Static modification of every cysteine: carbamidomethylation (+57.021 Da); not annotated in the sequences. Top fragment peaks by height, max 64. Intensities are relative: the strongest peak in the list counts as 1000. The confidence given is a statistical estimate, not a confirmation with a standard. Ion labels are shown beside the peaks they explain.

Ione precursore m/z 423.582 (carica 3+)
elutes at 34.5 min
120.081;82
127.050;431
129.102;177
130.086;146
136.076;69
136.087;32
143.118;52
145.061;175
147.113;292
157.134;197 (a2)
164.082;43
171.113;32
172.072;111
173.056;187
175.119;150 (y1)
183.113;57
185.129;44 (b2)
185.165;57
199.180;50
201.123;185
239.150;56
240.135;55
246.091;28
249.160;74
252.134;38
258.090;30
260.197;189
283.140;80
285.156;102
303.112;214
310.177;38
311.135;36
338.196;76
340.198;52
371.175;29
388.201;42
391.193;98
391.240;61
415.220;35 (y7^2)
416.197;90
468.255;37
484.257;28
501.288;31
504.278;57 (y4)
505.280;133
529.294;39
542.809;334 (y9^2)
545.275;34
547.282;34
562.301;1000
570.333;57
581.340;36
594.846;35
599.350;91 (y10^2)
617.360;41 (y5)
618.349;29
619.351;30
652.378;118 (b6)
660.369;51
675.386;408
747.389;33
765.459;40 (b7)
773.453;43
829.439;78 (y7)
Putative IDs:
  ALVRPDIVTER | 0.99
Mods: none
Intensity explained: 17%
Backbone bonds with an ion: 6 of 10
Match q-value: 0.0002
Precursor neutral mass: 1267.724 Da
Order not shown by the fragments: V3-R4, P5-D6, V8-E10

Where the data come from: Sample details: organism: Metallosphaera javensis; material: whole cells; treatment: none (host monoculture). Digest: trypsin. Instrument = Orbitrap Exploris 480; fragmentation = HCD.